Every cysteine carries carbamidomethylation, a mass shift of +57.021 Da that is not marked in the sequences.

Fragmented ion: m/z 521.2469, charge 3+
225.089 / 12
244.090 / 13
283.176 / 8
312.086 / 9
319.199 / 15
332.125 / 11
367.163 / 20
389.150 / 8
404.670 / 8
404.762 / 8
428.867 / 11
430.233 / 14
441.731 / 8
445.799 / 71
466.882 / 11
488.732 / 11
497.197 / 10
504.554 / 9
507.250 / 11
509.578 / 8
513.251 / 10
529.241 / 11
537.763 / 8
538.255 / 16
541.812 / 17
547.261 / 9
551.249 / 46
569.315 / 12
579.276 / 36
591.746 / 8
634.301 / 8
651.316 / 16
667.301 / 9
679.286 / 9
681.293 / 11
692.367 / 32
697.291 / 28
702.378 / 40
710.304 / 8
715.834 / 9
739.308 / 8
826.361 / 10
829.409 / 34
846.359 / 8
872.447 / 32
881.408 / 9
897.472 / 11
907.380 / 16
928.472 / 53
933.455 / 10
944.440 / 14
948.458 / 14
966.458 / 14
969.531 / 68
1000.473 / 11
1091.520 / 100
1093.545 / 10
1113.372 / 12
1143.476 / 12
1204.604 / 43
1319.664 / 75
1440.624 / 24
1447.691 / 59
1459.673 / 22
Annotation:
  319.199 y3
  579.276 y5
  692.367 y6
  829.409 y7
  944.440 y8
  1091.520 y9
  1204.604 y10
  1447.691 y12
  244.090 b2
  430.233 y4-H2O
  651.316 y11-NH3²⁺
  715.834 y12-NH3²⁺
  332.125 int(MEA)
Peptide: NENLFDHLMEATK
Est. probability: 0.99
Modifications: none
Molecular formula: C67H104N18O23S
Calculated monoisotopic mass: 1560.7242 Da
Mass error: -3.4 ppm
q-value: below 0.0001

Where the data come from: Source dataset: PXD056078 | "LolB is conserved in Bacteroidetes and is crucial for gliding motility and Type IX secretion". This sample is of Flavobacterium johnsoniae origin. The protein sample was treated with trypsin for digestion. The instrument used was timsTOF Pro.